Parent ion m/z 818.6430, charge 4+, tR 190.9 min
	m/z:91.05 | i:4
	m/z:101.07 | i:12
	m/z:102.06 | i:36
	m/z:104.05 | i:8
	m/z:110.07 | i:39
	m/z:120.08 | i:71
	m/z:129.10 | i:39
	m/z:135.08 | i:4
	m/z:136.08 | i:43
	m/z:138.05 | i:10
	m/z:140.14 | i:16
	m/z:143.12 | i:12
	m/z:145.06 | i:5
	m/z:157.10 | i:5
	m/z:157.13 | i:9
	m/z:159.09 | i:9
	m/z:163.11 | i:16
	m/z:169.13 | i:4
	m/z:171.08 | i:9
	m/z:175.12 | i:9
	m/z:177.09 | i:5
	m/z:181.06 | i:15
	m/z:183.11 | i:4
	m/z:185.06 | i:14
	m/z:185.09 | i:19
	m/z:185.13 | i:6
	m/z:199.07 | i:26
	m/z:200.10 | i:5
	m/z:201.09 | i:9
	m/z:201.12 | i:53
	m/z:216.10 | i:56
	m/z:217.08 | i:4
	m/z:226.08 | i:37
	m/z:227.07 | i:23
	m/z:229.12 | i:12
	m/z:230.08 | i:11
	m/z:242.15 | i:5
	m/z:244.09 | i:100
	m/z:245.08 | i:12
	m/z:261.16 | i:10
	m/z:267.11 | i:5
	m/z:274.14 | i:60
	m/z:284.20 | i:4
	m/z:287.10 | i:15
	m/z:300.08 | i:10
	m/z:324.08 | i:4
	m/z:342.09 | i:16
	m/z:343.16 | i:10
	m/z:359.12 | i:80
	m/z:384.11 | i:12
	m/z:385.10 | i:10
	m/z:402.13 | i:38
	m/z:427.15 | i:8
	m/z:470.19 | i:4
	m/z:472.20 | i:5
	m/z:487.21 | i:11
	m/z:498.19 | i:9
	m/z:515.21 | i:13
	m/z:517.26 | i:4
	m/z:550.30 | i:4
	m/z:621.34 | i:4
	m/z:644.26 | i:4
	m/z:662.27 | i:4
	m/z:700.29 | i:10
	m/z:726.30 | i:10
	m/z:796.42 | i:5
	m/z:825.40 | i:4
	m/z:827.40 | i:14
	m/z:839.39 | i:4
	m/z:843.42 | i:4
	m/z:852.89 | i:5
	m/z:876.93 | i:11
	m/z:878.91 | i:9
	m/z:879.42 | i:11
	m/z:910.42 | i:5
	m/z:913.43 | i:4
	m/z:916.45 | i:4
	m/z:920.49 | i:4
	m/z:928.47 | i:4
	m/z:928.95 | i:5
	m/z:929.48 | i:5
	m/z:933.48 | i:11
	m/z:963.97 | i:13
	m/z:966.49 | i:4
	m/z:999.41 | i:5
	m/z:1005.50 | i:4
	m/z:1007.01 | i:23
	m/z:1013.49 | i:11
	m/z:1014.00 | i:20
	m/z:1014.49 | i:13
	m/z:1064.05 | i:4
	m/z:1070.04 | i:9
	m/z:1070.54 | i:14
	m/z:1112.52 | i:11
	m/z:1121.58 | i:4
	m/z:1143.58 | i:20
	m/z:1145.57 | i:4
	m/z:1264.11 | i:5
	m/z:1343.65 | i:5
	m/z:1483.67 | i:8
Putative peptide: NEDLN[+0.9840]GNDIFLVAVHELGHALGLEHSSDPSA
Estimated probability: 70%
Lower-ranked matches: NEDLNGN[+0.9840]DIFLVAVHELGHALGLEHSSDPSA [20%]
The doubt is over which residue is modified.
Species: Homo sapiens
Precursor neutral mass: 3270.543 Da
Matched peaks (first sequence):
ion	m/z
y2+	177.09
y3+	274.14
y7+	700.29
y11+	1112.52
y17++	878.91
y19++	963.97
y21++	1070.04
y22++	1143.58
b2+	244.09
b3+	359.12
b4+	472.20
b2-H2O+	226.08
b2-NH3+	227.07
b3-NH3+	342.09
a2+	216.10
internal-PS-CO	157.10
internal-AL-CO	157.13
internal-PS	185.09
internal-AL	185.13
internal-DL-CO	201.12
internal-ED-CO	217.08
internal-DL	229.12
internal-ND	230.08
internal-ALG	242.15
internal-ED	245.08
internal-IF	261.16
internal-HE	267.11
internal-LVA	284.20
internal-N[+0.9840]GN	287.10
internal-NDI	343.16
internal-N[+0.9840]GND	402.13
internal-HSSD	427.15
imm. E	102.06
imm. H	110.07
imm. F	120.08
y17++ M+1	879.42
y21++ M+1	1070.54

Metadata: Organism: Homo sapiens. These are HCD spectra.